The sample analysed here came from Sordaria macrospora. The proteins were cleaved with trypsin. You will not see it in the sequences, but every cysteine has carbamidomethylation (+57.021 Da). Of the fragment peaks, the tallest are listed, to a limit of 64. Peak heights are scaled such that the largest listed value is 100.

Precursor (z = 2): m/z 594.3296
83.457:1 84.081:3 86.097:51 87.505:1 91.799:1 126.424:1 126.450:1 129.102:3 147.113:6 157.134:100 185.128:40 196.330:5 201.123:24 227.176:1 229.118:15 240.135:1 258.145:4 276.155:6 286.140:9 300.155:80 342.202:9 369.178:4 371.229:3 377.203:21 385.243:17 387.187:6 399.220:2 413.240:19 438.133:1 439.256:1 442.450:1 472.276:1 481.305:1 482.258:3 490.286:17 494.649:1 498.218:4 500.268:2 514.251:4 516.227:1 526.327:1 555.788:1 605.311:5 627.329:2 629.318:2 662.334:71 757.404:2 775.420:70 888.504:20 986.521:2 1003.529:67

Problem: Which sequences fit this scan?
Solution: {"AIDILGDITEK": "very high, 99%"}

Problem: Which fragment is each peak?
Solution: 84.081 imm K-NH3 | 86.097 imm L/I | 129.102 y1-H2O | 147.113 y1 | 157.134 a2 | 185.128 b2 | 201.123 int. ID-CO | 227.176 int. IL | 229.118 int. ID | 258.145 y2-H2O | 276.155 y2 | 286.140 int. LGD | 300.155 b3 | 342.202 int. IDI | 377.203 y3 | 385.243 a4 | 387.187 int. GDIT | 399.220 int. DILG | 413.240 b4 | 472.276 y4-H2O | 490.286 y4 | 526.327 b5 | 605.311 y5 | 662.334 y6 | 757.404 y7-H2O | 775.420 y7 | 888.504 y8 | 1003.529 y9

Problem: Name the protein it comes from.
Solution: Malate dehydrogenase (SMACR_07106, A0A8S8ZPP0), residues 291 to 301.

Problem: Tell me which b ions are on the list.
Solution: b2, b3, b4 and b5.